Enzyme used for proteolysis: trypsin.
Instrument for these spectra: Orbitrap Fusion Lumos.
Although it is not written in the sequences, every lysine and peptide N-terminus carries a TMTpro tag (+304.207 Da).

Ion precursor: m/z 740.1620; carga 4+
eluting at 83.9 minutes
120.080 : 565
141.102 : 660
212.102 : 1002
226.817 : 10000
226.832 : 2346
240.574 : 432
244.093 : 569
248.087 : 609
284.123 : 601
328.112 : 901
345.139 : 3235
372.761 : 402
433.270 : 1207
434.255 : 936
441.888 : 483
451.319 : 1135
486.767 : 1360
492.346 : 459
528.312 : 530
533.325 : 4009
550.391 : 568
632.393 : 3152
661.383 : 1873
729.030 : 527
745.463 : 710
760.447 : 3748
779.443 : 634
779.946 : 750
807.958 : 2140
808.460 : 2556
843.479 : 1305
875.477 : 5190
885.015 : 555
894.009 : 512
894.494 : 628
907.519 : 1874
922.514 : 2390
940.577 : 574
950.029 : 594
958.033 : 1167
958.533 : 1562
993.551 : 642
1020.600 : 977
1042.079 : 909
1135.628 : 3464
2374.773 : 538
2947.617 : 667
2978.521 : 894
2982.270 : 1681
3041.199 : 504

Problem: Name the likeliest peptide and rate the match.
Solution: EVVQDPAAGTAGFLIEADRYVK
Assignment confidence: 0.99

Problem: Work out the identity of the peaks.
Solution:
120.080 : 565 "imm. F"
141.102 : 660 "?"
212.102 : 1002 "?"
226.817 : 10000 "?"
226.832 : 2346 "?"
240.574 : 432 "?"
244.093 : 569 "int QD"
248.087 : 609 "?"
284.123 : 601 "int DPA"
328.112 : 901 "?"
345.139 : 3235 "?"
372.761 : 402 "?"
433.270 : 1207 "?"
434.255 : 936 "b_1+"
441.888 : 483 "?"
451.319 : 1135 "y_1+"
486.767 : 1360 "?"
492.346 : 459 "?"
528.312 : 530 "y_6++"
533.325 : 4009 "b_2+"
550.391 : 568 "y_2+"
632.393 : 3152 "b_3+"
661.383 : 1873 "?"
729.030 : 527 "?"
745.463 : 710 "?"
760.447 : 3748 "b_4+"
779.443 : 634 "y_10++"
779.946 : 750 "y_10++ isotope"
807.958 : 2140 "y_11++"
808.460 : 2556 "y_11++ isotope"
843.479 : 1305 "y_12++"
875.477 : 5190 "b_5+"
885.015 : 555 "?"
894.009 : 512 "y_13++"
894.494 : 628 "?"
907.519 : 1874 "?"
922.514 : 2390 "y_14++"
940.577 : 574 "?"
950.029 : 594 "?"
958.033 : 1167 "y_15++"
958.533 : 1562 "y_15++ isotope"
993.551 : 642 "y_16++"
1020.600 : 977 "?"
1042.079 : 909 "y_17++"
1135.628 : 3464 "?"
2374.773 : 538 "?"
2947.617 : 667 "?"
2978.521 : 894 "?"
2982.270 : 1681 "?"
3041.199 : 504 "?"

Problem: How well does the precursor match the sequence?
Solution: The theoretical value, m/z 740.1612, yields a relative error of +1.1 ppm.

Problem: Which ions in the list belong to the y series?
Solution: y1, y2, y6, y10, y11, y12, y13, y14, y15, y16 and y17.

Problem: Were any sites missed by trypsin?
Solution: 1, after R19.

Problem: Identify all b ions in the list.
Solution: b1, b2, b3, b4 and b5.